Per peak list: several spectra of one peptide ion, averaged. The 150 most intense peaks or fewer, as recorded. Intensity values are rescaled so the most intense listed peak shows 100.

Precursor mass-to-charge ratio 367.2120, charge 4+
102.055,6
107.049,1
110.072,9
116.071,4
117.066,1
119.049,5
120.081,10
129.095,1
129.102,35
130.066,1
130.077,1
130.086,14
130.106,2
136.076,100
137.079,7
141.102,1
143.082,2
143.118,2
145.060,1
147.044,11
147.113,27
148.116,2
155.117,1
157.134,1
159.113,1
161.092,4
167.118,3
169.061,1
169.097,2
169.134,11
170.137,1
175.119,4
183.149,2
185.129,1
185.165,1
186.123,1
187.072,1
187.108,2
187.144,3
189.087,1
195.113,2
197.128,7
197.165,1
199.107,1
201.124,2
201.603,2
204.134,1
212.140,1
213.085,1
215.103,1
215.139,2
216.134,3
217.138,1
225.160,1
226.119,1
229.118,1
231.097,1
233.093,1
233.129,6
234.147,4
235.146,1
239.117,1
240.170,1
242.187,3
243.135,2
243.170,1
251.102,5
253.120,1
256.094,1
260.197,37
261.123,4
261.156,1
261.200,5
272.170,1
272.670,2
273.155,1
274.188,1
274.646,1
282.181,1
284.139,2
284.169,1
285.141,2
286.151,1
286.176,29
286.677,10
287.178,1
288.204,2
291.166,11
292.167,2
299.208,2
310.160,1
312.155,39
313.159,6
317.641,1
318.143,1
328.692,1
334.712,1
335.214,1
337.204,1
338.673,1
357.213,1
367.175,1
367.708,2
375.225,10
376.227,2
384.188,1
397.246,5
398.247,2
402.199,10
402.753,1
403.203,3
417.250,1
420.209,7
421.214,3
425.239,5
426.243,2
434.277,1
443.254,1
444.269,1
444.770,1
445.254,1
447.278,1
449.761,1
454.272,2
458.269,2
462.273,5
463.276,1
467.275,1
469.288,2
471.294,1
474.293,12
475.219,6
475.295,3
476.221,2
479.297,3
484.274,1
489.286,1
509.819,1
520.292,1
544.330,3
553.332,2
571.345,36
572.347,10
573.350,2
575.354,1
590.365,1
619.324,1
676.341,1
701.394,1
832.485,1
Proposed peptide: KGIYKLETIEGSK (75%) or KGIYKLETLEGSK (20%)
Identified fragments, taking the likeliest candidate: 102.055 imm E, 129.102 y1-H2O, 130.086 y1-NH3, 136.076 imm Y, 137.079 imm Y 13C, 141.102 b3-H2O++, 147.113 y1, 148.116 y1 13C, 169.097 b2-NH3, 186.123 b2, 201.603 y4-H2O++, 216.134 y2-H2O, 217.138 y2-H2O 13C, 234.147 y2, 235.146 y2 13C, 273.155 y3-H2O, 282.181 b3-NH3, 291.166 y3, 292.167 y3 13C, 299.208 b3, 402.199 y4-H2O, 403.203 y4-H2O 13C, 420.209 y4, 421.214 y4 13C, 434.277 a4, 458.269 b8-H2O++, 462.273 b4, 463.276 b4 13C, 467.275 b8++, 489.286 precursor+++, 590.365 b5, 832.485 b7

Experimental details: Derived from Escherichia coli. Precursor fragmentation: HCD.